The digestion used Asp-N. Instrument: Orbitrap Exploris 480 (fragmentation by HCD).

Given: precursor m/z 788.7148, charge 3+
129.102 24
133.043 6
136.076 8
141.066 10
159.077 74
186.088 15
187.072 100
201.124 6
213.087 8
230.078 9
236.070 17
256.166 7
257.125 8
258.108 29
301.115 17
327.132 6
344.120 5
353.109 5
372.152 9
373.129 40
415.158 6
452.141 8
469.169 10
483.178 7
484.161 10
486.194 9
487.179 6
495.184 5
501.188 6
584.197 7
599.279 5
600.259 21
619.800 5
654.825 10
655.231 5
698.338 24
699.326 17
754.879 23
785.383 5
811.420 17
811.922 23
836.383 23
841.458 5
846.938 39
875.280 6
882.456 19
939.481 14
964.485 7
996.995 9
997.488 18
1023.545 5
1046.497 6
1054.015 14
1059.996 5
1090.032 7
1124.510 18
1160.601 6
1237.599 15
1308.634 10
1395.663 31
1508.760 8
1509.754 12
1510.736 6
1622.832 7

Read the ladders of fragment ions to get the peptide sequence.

The precursor has m/z 788.7148 and charge 3+, which gives a neutral mass of 2363.123 Da.

Take water plus a proton (19.018) as the start and read the y series from the C-terminus:
y2 236.070: +217.052 = a mass that would fit C(+57.02) + G
y3 373.129: +137.059 = H
y4 501.188: +128.059 = Q
y5 600.259: +99.071 = V
y6 699.326: +99.067 = V
y7 836.383: +137.057 = H
y8 964.485: +128.102 = K
y9 1124.510: +160.025 = C(+57.02)
y10 1237.599: +113.089 = L/I
y11 1308.634: +71.035 = A
y12 1395.663: +87.029 = S
y13 1508.760: +113.097 = L/I
Spacing between the final y ion and MH+: 855.37 = an unread stretch

Stepping through the b ions from the N-terminus, beginning from a proton (1.007):
b? 187.072: +186.065 = a mass that would fit W, or A + D, or E + G
b? 258.108: +71.036 = A
b? 372.152: +114.044 = N
b? 487.179: +115.027 = D

The complement of y 1508.760 lies 369.20 from b 487.179: an unread stretch

Partial sequence: [186.065 Da]AND[369.20 Da]LSALC[+57.0215]KHVVQH[217.052 Da]. L = Leu or Ile.

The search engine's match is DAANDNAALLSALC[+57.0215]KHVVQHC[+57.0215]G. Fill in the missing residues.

Gap 186.065 -> DA (186.064)
Gap 369.20 -> NAAL (369.201)
Gap 217.052 -> C[+57.0215]G (217.052)
Calculated mass 2363.111 Da; observed 2363.123 Da.

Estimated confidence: 0.99
Peak labels:
y2: 236.07
y3: 373.13
y4: 501.19
y5: 600.26
y6: 699.33
y7: 836.38
y8: 964.49
y9: 1124.51
y10: 1237.60
y11: 1308.63
y11^2: 654.83
y12: 1395.66
y12^2: 698.34
y13: 1508.76
y13^2: 754.88
y14^2: 811.42
y15^2: 846.94
y16^2: 882.46
y17^2: 939.48
y18^2: 997.00
y19^2: 1054.02
b2: 187.07
b3: 258.11
b4: 372.15
b5: 487.18
y4-H2O: 483.18
y4-NH3: 484.16
b5-H2O: 469.17
b6-NH3: 584.20
b7-NH3: 655.23
b15-H2O: 1510.74
a2: 159.08
int(AN): 186.09
int(LS): 201.12
int(ND): 230.08
int(AAL): 256.17
int(AAN): 257.13
int(AND): 301.12
int(NDN): 344.12
int(ANDN): 415.16
Imm-C(cam): 133.04
y14^2 M+1: 811.92
y18^2 M+1: 997.49
y13 M+1: 1509.75